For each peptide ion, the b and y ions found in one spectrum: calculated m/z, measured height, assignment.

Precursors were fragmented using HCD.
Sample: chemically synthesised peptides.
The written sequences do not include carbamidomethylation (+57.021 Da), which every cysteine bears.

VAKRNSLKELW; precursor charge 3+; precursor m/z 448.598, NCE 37
171.11 160 b2
205.10 999 y1
318.18 280 y2
385.24 40 b7++
449.29 130 b8++
513.81 280 b9++
523.29 30 y8++
569.35 40 b5
570.35 120 b10++
575.32 90 y4
587.34 110 y9++
622.86 230 y10++
656.38 50 b6
688.40 90 y5
769.47 230 b7
897.56 100 b8
1026.61 40 b9

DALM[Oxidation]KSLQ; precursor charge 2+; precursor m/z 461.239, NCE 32
147.08 999 y1
187.07 644 b2
260.16 184 y2
300.16 289 b3
311.67 39 y5++
331.66 39 b6++
368.21 421 y6++
447.19 158 b4
475.29 683 y4
575.29 66 b5
622.32 933 y5
662.32 210 b6
735.41 381 y6
775.40 66 b7

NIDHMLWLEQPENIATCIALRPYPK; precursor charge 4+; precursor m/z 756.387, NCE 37
147.11 190 y1
228.13 629 b2
244.17 659 y2
455.72 50 b7++
480.22 440 b4
504.28 260 y4
512.26 100 b8++
559.31 120 y9++
581.65 60 y15+++
609.84 100 y10++
611.26 679 b5
645.36 340 y11++
660.38 240 y5
701.90 100 y12++
724.34 999 b6
758.92 150 y13++
773.47 290 y6
823.44 160 y14++
844.50 609 y7
867.42 50 b14++
871.97 529 y15++
910.42 729 b7
936.00 50 y16++
957.59 380 y8
1000.52 100 y17++
1023.51 360 b8
1117.62 390 y9
1125.54 50 b19++
1152.55 170 b9
1218.67 619 y10
1289.70 779 y11
1402.79 90 y12
1516.83 110 y13